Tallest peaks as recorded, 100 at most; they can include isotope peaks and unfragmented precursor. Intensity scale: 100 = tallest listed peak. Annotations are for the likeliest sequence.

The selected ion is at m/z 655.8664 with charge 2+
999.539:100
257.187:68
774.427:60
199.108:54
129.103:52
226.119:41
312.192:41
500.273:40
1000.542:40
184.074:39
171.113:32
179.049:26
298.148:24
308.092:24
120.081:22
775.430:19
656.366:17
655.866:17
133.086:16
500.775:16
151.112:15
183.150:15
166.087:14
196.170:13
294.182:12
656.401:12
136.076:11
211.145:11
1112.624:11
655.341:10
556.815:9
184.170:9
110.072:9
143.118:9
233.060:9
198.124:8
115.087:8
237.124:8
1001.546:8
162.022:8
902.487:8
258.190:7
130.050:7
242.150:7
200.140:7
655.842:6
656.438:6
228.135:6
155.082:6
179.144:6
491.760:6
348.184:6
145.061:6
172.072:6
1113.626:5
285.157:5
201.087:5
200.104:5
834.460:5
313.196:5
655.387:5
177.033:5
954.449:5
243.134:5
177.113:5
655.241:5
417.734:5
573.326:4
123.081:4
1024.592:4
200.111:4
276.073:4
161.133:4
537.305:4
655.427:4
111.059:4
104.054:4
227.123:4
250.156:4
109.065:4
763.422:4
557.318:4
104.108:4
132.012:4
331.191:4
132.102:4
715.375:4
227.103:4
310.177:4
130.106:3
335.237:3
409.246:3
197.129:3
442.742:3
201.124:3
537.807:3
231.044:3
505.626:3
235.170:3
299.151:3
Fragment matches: 120.08 -> imm F, 166.09 -> y1, 171.11 -> a2, 199.11 -> b2, 200.11 -> b2 13C, 237.12 -> y2, 242.15 -> internal GLA, 294.18 -> b3-H2O, 312.19 -> b3, 313.20 -> b3 13C, 409.25 -> b4, 491.76 -> y9-NH3++, 500.27 -> y9++, 500.78 -> y9++ 13C, 537.31 -> b5, 556.82 -> y10++, 557.32 -> y10++ 13C, 573.33 -> b11++, 655.87 -> prec++, 656.37 -> prec++ 13C, 774.43 -> y7, 775.43 -> y7 13C, 902.49 -> y8, 999.54 -> y9, 1000.54 -> y9 13C, 1001.55 -> y9 13C2, 1112.62 -> y10, 1113.63 -> y10 13C
Proposed sequence: TPLPQPNRGLAF
Reliability: confident
Formula: C60H95N17O16
Theoretical neutral mass: 1309.7143 Da
Error: +3.0 ppm
Share of listed intensity explained: 46%
Bond coverage: 6 of 11
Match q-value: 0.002
Protein match: Microsomal glutathione S-transferase 1 (Mgst1, Q91VS7)
Taxon: Mus musculus
Measured neutral mass: 1309.718 Da

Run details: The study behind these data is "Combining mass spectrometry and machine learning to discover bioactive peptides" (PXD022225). Source species: Mus musculus. Which protease was used? None; the peptides were measured undigested. Acquired with HCD fragmentation.